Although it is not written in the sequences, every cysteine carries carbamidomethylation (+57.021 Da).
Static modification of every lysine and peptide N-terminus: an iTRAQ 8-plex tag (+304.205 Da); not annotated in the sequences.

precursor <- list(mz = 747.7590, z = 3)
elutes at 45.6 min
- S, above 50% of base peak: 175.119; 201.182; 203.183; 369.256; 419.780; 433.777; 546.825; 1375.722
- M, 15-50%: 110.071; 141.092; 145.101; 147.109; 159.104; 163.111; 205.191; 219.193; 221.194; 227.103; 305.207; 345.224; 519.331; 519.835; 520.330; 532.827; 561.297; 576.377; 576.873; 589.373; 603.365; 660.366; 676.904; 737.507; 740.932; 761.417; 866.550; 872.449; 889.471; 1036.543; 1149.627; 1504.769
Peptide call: KEPELFQTVSEGLR
Match probability: 99%
Modified residues: only the fixed ones; Elemental formula: C86[13C]14H165N25[15N]2O30; Precursor error: -3.3 ppm; Bond coverage: 10 of 13; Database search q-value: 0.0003; Residues the ladder does not order: P3-E4, S10-E11, G12-L13
Annotated peaks: 175.119 = y1 | 227.103 = internal EP | 345.224 = y3 | 369.256 = b1++ | 433.777 = b2++ | 546.825 = b4++ | 561.297 = y5 | 603.365 = b5++ | 660.366 = y6 | 676.904 = b6++ | 737.507 = b1 | 740.932 = b7++ | 761.417 = y7 | 866.550 = b2 | 872.449 = y8-NH3 | 889.471 = y8 | 1036.543 = y9 | 1149.627 = y10 | 1375.722 = y12 | 1504.769 = y13

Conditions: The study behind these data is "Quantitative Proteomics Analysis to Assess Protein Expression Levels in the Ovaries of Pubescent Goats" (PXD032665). Biological source: Capra hircus. Digested with trypsin. The mass spectrometer used for acquisition was Q Exactive HF.